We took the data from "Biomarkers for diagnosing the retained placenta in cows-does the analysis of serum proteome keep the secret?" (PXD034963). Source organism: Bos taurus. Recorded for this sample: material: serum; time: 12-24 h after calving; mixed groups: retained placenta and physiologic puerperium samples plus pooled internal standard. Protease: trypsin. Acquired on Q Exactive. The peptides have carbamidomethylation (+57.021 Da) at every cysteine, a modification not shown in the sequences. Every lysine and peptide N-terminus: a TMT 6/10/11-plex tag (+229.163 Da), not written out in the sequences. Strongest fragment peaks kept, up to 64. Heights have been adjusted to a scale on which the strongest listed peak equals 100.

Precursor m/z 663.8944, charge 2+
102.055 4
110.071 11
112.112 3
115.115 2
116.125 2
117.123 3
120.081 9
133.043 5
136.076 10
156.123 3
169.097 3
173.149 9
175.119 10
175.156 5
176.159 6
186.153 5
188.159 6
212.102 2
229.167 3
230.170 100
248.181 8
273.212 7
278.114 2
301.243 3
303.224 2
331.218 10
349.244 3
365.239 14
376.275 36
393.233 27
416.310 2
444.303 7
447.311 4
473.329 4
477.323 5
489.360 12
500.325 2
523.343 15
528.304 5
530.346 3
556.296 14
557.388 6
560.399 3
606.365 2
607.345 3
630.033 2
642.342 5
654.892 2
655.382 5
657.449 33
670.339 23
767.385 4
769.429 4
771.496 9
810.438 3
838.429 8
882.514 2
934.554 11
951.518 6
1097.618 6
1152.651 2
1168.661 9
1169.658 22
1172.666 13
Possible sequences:
1) YYNAPLK: possible, 60%
2) YYNPALK: possible, 40%
Precursor neutral mass: 1325.774 Da
Peak annotations (best match):
102.055 4 unassigned
110.071 11 unassigned
112.112 3 unassigned
115.115 2 unassigned
116.125 2 unassigned
117.123 3 unassigned
120.081 9 unassigned
133.043 5 unassigned
136.076 10 Y immonium
156.123 3 unassigned
169.097 3 unassigned
173.149 9 unassigned
175.119 10 unassigned
175.156 5 unassigned
176.159 6 unassigned
186.153 5 unassigned
188.159 6 unassigned
212.102 2 unassigned
229.167 3 unassigned
230.170 100 cleaved tag
248.181 8 unassigned
273.212 7 unassigned
278.114 2 unassigned
301.243 3 unassigned
303.224 2 unassigned
331.218 10 unassigned
349.244 3 unassigned
365.239 14 a1
376.275 36 y1
393.233 27 b1
416.310 2 unassigned
444.303 7 unassigned
447.311 4 unassigned
473.329 4 unassigned
477.323 5 unassigned
489.360 12 y2
500.325 2 unassigned
523.343 15 unassigned
528.304 5 a2
530.346 3 unassigned
556.296 14 b2
557.388 6 unassigned
560.399 3 unassigned
606.365 2 unassigned
607.345 3 unassigned
630.033 2 unassigned
642.342 5 a3
654.892 2 prec-H2O++
655.382 5 prec-NH3++
657.449 33 y4
670.339 23 b3
767.385 4 unassigned
769.429 4 unassigned
771.496 9 y5
810.438 3 a5
838.429 8 b5
882.514 2 unassigned
934.554 11 y6
951.518 6 b6
1097.618 6 unassigned
1152.651 2 unassigned
1168.661 9 unassigned
1169.658 22 unassigned
1172.666 13 unassigned